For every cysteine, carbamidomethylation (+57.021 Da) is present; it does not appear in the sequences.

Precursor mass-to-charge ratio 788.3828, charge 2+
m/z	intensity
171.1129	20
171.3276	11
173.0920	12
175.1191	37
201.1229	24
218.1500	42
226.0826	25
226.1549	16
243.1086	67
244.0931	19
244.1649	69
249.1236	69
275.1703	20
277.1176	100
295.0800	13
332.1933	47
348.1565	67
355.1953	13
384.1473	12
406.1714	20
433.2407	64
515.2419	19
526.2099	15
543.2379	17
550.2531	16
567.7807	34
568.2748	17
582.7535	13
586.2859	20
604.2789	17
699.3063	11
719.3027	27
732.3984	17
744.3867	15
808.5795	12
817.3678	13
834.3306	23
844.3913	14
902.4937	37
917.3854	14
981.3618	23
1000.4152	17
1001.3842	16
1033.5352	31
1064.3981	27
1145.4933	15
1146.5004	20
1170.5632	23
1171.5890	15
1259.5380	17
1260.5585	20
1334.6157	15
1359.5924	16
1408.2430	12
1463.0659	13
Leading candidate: NQYHMGITAENVAK - very high, 99%
PTMs: none
Formula: C67H106N20O22S
Theoretical neutral mass: 1574.7511 Da
Bond coverage: 8 of 13
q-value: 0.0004
Protein: Acetyl-CoA acetyltransferase (Acetoacetyl-CoA thiolase) (phaA, Q1LNN6)
Taxon: Cupriavidus metallidurans
Measured neutral mass: 1574.751 Da
Peaks accounted for:
218.1500,y2
732.3984,y7
902.4937,y9
1033.5352,y10
243.1086,b2
406.1714,b3
543.2379,b4
844.3913,b7
1145.4933,b10
1259.5380,b11
201.1229,y2-NH3
226.0826,b2-NH3
526.2099,b4-NH3
1146.5004,b10 13C

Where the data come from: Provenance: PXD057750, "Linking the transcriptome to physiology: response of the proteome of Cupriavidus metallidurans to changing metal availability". The sample is from Cupriavidus metallidurans CH34. The sample: medium: Tris-buffered mineral salt medium with sodium gluconate. The digestion used trypsin. MS2 spectra: HCD, acquired on Orbitrap Exploris 480.